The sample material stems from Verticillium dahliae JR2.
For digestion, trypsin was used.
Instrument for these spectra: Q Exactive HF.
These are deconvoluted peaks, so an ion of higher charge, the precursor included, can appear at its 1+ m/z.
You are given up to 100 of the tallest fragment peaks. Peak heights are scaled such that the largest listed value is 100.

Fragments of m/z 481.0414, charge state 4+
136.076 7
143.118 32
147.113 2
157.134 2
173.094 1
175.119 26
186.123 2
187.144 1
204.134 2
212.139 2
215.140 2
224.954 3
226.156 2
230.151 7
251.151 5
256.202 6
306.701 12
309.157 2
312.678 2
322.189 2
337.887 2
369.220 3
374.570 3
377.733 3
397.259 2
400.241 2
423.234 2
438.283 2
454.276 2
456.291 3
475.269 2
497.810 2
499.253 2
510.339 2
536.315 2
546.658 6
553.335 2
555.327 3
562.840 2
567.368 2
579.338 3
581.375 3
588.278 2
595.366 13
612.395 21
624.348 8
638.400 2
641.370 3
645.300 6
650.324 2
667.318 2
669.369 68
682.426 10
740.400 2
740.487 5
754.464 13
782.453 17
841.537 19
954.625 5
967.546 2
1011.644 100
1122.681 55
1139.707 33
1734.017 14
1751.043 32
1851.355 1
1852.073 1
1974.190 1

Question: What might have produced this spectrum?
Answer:
- (cam)-ILRDNIQGITKPAIRR	probable

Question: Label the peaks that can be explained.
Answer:
m/z 1011.644: y9
m/z 669.369: b5
m/z 1122.681: y10-17
m/z 1139.707: y10
m/z 1751.043: y15
m/z 143.118: a1
m/z 175.119: y1
m/z 612.395: y5
m/z 841.537: y7
m/z 782.453: b6
m/z 1734.017: y15-17
m/z 754.464: a6
m/z 595.366: y5-17
m/z 306.701: y5(2+)
m/z 230.151: internal-TK
m/z 256.202: a2
m/z 546.658: y14(3+)
m/z 954.625: y8
m/z 740.487: y6
m/z 641.370: a5
m/z 555.327: b4
m/z 438.283: internal-PAIR
m/z 215.140: internal-IT
m/z 475.269: b8-18(2+)
m/z 212.139: b3-17(2+)
m/z 226.156: internal-KP
m/z 497.810: y9-17(2+)
m/z 337.887: y9(3+)
m/z 187.144: internal-IT-28

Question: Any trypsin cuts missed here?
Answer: 2, on the C-terminal side of R3 and R15.

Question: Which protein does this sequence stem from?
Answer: Histone H4 (BJF96_g1698, A0A2J8CDB3), residues 22 to 37.

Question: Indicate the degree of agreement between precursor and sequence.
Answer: The theoretical value, m/z 481.0418, yields a relative error of -0.8 ppm.

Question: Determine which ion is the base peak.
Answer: The ion y9 gives the peak at m/z 1011.644; it corresponds to the last 9 residues (GITKPAIRR), charge 1+.